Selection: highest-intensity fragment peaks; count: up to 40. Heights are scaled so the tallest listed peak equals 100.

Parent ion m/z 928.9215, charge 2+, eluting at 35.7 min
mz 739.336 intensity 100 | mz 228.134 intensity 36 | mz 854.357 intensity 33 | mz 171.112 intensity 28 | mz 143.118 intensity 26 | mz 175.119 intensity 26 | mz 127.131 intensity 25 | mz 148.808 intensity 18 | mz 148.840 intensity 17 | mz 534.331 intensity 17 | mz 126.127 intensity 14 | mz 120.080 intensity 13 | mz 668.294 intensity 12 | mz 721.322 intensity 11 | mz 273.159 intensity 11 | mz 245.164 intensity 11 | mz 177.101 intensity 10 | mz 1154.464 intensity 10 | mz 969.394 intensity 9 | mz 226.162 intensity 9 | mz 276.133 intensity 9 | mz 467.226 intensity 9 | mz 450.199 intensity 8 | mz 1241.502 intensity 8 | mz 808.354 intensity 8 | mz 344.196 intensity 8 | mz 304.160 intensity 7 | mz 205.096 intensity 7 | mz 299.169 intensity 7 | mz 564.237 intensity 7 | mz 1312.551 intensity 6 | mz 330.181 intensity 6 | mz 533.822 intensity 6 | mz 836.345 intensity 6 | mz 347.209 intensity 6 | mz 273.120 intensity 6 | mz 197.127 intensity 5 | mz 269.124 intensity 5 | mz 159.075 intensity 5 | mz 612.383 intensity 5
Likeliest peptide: AVGLGFASGQDN[Deamidated]ASNYER - high, 99%
Molecular formula: C78H117N23O30
Monoisotopic mass: 1855.8337 Da
Explained intensity: 69%
Bonds covered: 12 of 17
Protein match: ATP-dependent Clp protease ATP-binding subunit (KCV87_18850, A0AA45R1E7)
Residues: 673-690
Fragment annotation:
mz 739.336 intensity 100 (y6) | mz 228.134 intensity 36 (b3) | mz 854.357 intensity 33 (y7) | mz 171.112 intensity 28 (b2) | mz 143.118 intensity 26 (a2) | mz 175.119 intensity 26 (y1) | mz 127.131 intensity 25 (?) | mz 148.808 intensity 18 (?) | mz 148.840 intensity 17 (?) | mz 534.331 intensity 17 (?) | mz 126.127 intensity 14 (?) | mz 120.080 intensity 13 (imm(F)) | mz 668.294 intensity 12 (y5) | mz 721.322 intensity 11 (y6-H2O) | mz 273.159 intensity 11 (?) | mz 245.164 intensity 11 (?) | mz 177.101 intensity 10 (GF-CO internal) | mz 1154.464 intensity 10 (y10) | mz 969.394 intensity 9 (y8) | mz 226.162 intensity 9 (?) | mz 276.133 intensity 9 (GFA internal) | mz 467.226 intensity 9 (y3) | mz 450.199 intensity 8 (y3-NH3) | mz 1241.502 intensity 8 (y11) | mz 808.354 intensity 8 (?) | mz 344.196 intensity 8 (?) | mz 304.160 intensity 7 (y2) | mz 205.096 intensity 7 (GF internal) | mz 299.169 intensity 7 (?) | mz 564.237 intensity 7 (y4-NH3) | mz 1312.551 intensity 6 (y12) | mz 330.181 intensity 6 (?) | mz 533.822 intensity 6 (?) | mz 836.345 intensity 6 (y7-H2O) | mz 347.209 intensity 6 (?) | mz 273.120 intensity 6 (SGQ internal) | mz 197.127 intensity 5 (?) | mz 269.124 intensity 5 (?) | mz 159.075 intensity 5 (AS internal) | mz 612.383 intensity 5 (?)

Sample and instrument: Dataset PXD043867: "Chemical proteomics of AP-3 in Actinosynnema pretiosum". Biological source: Actinosynnema pretiosum. Recorded for this sample: strain: ATCC 31280; material: mycelium cell lysate; genotype: wild type; extract: photoaffinity probe pull-down, streptavidin enrichment; tmt mix: dead-YNE control probe (126) and QG-YNE AP-3 probe (127). Peptides were produced with trypsin as the protease. The instrument in this experiment was Orbitrap Fusion Lumos; ions were fragmented by HCD.